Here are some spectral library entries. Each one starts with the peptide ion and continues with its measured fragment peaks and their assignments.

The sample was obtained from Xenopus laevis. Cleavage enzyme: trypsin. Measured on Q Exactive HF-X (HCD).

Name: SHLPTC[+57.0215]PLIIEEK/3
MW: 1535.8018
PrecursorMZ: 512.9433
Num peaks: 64
101.07 11
115.09 8
116.02 10
120.08 6
129.10 40 y1-H2O
130.07 14
133.04 38 imm C(cam)
136.08 100
143.08 13
147.11 8 y1
162.02 12
175.12 7
179.05 65
183.15 12
186.09 5
192.10 23
200.14 11
211.14 12
225.10 19 b2
227.18 5
228.13 6
237.12 22
242.19 7
244.09 23
257.12 45
258.14 5 y2-H2O
259.64 5
265.12 10
268.15 6
272.17 9
276.15 11 y2
278.11 7
280.10 52
301.63 9
324.23 7
338.18 32 b3
342.21 21
345.14 12
349.19 7
353.18 6
361.15 5
370.21 20
371.24 19
379.16 12
387.19 10 y3-H2O
394.21 6
405.20 6 y3
421.25 6 y7++
424.25 6
425.15 7
518.28 22 y4
536.28 5 b5
539.19 14
543.29 8
612.32 7
631.37 16 y5
638.26 6
686.86 7
690.35 8
696.31 15 b6
744.45 6 y6
787.41 68
841.50 14 y7
915.50 8
Match confidence: 0.99

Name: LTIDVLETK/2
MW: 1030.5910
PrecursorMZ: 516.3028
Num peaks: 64
101.07 8
102.06 7 imm E
103.12 7
110.07 10
120.08 21
125.11 8
128.09 7
129.10 51 y1-H2O
130.07 8
130.09 11 y1-NH3
133.04 6
133.06 7
136.08 14
142.12 31
147.11 14 y1
152.11 18
159.09 6
159.11 34
169.13 18
173.13 15
174.16 13
175.12 8
183.11 5
187.11 12 int(DV-CO)
187.14 100 a2
197.13 25 b2-H2O
199.18 5
201.12 8 int(ID-CO)
207.11 8
213.16 5 int(VL)
215.10 10 int(DV)
215.14 62 b2
229.12 13 int(ID)
242.15 6
243.13 11 int(LE)
248.16 47 y2
288.20 5
301.64 28
310.21 5 b3-H2O
328.19 33 int(IDV)
330.17 16 int(TID)
340.15 5
344.18 6 y6-NH3++
359.19 21 y3-H2O
377.20 22 y3
421.21 5
422.71 7
424.20 10
429.23 11 int(TIDV)
439.22 6
441.27 6 int(IDVL)
445.25 10
457.23 8 int(DVLE)
490.29 28 y4
542.31 10 b5
558.28 11
570.31 7
571.25 7
589.35 38 y5
704.38 66 y6
817.47 76 y7
844.40 10
918.51 36 y8
928.50 8
Match confidence: 0.99

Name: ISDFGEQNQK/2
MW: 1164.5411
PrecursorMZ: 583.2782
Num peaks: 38
100.11 59
102.99 19
103.78 22
104.33 19
119.21 22
120.08 43 imm F
127.70 22
129.10 58 y1-H2O
147.11 45 y1
157.13 47
158.96 100
170.43 20
173.13 71 a2
201.12 37 b2
213.96 49
213.97 100
235.11 30
242.11 35
258.14 24 y2-NH3
291.11 23
299.58 25
301.62 43
301.64 92
316.15 33 b3
322.35 24
346.32 24
370.17 25
389.21 25 y3
487.68 28
498.25 61
517.28 27 y4
700.37 86
703.34 65 y6
757.39 52
850.41 38 y7
965.43 65 y8
1052.47 52 y9
1069.54 35
Match confidence: 0.99

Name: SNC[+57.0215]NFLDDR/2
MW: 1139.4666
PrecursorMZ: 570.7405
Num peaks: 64
102.06 5
110.07 13
112.09 7 imm R-NH3
115.05 17
120.08 14 imm F
129.07 6
129.10 15
132.08 6
133.04 49 imm C(cam)
133.06 6
136.08 10
141.10 8
142.84 5
147.11 6
157.06 27
158.09 7 y1-NH3
167.05 8
169.10 9
169.13 9
174.09 10 a2
175.12 66 y1
184.07 6 b2-H2O
185.06 24 b2-NH3
197.13 8
202.08 48 b2
219.11 10
230.06 8
233.13 11
240.10 6
254.08 14
255.14 41
258.05 6
271.10 5
272.17 7
273.12 5 y2-NH3
275.08 20 int(NC[+57.0215])
290.15 100 y2
301.65 9
317.09 5
323.10 15
339.17 10
345.09 6 b3-NH3
362.11 10 b3
368.12 12
388.15 5 y3-NH3
405.17 59 y3
422.15 7 int(C[+57.0215]NF)
459.13 6 b4-NH3
473.25 7
491.26 15
518.26 55 y4
553.34 6
606.20 6 b5-NH3
659.35 5
665.32 55 y5
670.34 6
760.23 6
762.34 14 y6-NH3
779.37 53 y6
873.31 10
922.37 10 y7-NH3
939.40 46 y7
972.39 5
1064.41 15
Match confidence: 0.99

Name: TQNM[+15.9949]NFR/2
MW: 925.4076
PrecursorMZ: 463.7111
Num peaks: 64
101.07 10 imm Q
104.05 6 imm M
110.07 24
112.09 6 imm R-NH3
119.08 76
120.08 6 imm F
129.10 43
130.09 13
136.08 26
147.11 24
158.09 9 y1-NH3
169.06 6
175.12 25 y1
178.05 7
183.08 6
185.17 6
195.08 31
200.10 17
202.12 7 a2
204.13 6
212.10 10 b2-H2O
213.09 6 b2-NH3
213.96 16
213.98 11
215.14 7
230.11 37 b2
234.15 11
249.16 9
278.19 10
289.16 6
301.19 7
301.65 16
322.19 12 y2
355.65 8
359.03 14
360.03 20
364.16 8
372.68 7
388.16 7
396.68 7
404.18 16
424.18 7
431.09 6
436.23 14 y3
437.19 7
445.21 6
446.20 6
486.27 8
519.27 12 y4-CH4SO
583.27 11 y4
606.29 7
616.28 13
633.31 100 y5-CH4SO
697.31 72 y5
708.28 7
713.37 6
727.41 11
744.35 12
761.37 7 y6-CH4SO
772.34 7
795.32 7
797.42 6
808.34 10 y6-NH3
836.34 14
Match confidence: 0.99